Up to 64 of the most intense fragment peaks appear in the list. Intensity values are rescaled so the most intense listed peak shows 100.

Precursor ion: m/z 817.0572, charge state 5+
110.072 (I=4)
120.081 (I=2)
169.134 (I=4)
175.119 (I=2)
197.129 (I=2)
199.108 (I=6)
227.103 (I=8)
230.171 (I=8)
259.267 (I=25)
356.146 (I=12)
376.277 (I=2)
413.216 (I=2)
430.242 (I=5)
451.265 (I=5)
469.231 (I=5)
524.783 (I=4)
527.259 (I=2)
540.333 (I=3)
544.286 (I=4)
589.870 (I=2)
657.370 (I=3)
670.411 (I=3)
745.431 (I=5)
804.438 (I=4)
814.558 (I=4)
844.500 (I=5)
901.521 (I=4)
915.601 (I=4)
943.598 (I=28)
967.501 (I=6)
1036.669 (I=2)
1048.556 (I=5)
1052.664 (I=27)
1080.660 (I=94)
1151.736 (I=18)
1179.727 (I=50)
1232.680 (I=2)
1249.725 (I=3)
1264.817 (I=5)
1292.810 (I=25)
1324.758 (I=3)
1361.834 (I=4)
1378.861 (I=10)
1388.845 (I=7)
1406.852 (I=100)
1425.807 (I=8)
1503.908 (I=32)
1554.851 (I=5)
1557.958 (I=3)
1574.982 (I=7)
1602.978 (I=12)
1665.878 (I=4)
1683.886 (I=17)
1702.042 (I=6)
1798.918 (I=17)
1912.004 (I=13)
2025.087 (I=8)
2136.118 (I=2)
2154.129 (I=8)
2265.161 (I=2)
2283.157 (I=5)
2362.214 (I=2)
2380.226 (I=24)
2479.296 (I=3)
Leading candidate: [+229.1629]-NIK[+229.1629]EHVINPVVPEELIDEETK[+229.1629]YFINPTGR
Est. probability: 99%
Modifications: a TMT 6/10/11-plex tag on the N-terminus, a TMT 6/10/11-plex tag on K3 and a TMT 6/10/11-plex tag on K21; Calculated monoisotopic mass: 4080.2504 Da; Mass error: -0.2 ppm; Matched intensity: 89%; Backbone bonds with an ion: 24 of 28; Precursor neutral mass: 4080.250 Da
Matched peaks:
110.072: imm H
120.081: imm F
169.134: internal PV-28
175.119: y1
197.129: internal PV
199.108: internal PT
227.103: internal PE
230.171: whole tag
356.146: internal PEE
413.216: y4-17
430.242: y4
469.231: internal PEEL
527.259: y5-17
544.286: y5
657.370: y6
804.438: y7
814.558: b3
915.601: a4
943.598: b4
967.501: y8
1052.664: a5
1080.660: b5
1151.736: a6
1179.727: b6
1264.817: a7
1292.810: b7
1324.758: y9
1378.861: a8
1388.845: b8-18
1406.852: b8
1425.807: y10
1503.908: b9
1554.851: y11
1574.982: a10
1602.978: b10
1665.878: y12-18
1683.886: y12
1702.042: b11
1798.918: y13
1912.004: y14
2025.087: y15
2136.118: y16-18
2154.129: y16
2265.161: y17-18
2283.157: y17
2362.214: y18-18
2380.226: y18
2479.296: y19

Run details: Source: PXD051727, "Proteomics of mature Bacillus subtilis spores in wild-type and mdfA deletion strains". Taxonomy: Bacillus subtilis PY79. Proteolysis was carried out with trypsin. Note that the instrument was Orbitrap Fusion.